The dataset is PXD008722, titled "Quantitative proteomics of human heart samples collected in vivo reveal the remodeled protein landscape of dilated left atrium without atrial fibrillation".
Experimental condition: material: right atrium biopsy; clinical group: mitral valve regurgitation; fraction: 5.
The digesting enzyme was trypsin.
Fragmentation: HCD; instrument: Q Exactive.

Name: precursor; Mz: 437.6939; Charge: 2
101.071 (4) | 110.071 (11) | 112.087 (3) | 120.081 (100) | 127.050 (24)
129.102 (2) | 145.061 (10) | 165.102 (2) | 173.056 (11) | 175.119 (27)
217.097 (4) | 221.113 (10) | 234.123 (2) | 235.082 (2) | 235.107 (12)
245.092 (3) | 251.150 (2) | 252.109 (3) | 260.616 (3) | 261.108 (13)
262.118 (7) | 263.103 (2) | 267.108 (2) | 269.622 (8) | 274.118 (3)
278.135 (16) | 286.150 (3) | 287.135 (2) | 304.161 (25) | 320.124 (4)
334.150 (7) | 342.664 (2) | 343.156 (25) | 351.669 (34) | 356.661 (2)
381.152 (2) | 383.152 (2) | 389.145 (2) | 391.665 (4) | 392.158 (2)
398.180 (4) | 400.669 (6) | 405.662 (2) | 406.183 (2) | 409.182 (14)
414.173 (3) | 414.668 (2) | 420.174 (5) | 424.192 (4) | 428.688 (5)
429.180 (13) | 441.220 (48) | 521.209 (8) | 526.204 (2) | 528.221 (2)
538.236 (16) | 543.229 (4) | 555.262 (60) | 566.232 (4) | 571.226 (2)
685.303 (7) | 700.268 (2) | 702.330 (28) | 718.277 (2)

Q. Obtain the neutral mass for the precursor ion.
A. Computed: 873.373 Da. Method: (m/z − 1.00728) × 2.

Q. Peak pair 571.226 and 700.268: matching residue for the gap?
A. The observed gap, 129.042, agrees with the residue mass of glutamate (E), 129.043.

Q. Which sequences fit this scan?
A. GDFNHER [near certain]

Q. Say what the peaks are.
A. y1 175.119, y2 304.161, y3 441.220, y4 555.262, y4²⁺ 278.135, y5 702.330, y5²⁺ 351.669, y6²⁺ 409.182, b2 173.056, b3 320.124, b5 571.226, b6 700.268, y2-H2O 286.150, y2-NH3 287.135, y3-NH3 424.192, y4-NH3 538.236, y4-NH3²⁺ 269.622, y5-NH3 685.303, y5-H2O²⁺ 342.664, y5-NH3²⁺ 343.156, y6-NH3²⁺ 400.669, a2 145.061, a5 543.229, prec-H2O²⁺ 428.688, prec-NH3²⁺ 429.180, internal-FN-CO 234.123, internal-DF-CO 235.107, internal-NH 252.109, internal-FN 262.118, internal-DF 263.103, internal-HE 267.108, internal-NHE 381.152, internal-FNHE 528.221, imm. H 110.071, imm. R-NH3 112.087, imm. F 120.081

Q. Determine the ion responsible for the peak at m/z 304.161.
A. m/z 304.161 represents y2, namely the last 2 residues (ER), charge 1+.

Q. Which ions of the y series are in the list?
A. y1, y2, y3, y4, y5 and y6.

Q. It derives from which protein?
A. Sodium/potassium-transporting ATPase subunit beta-1 (ATP1B1, P05026), residues 137 to 143.

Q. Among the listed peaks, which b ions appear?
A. b2, b3, b5 and b6.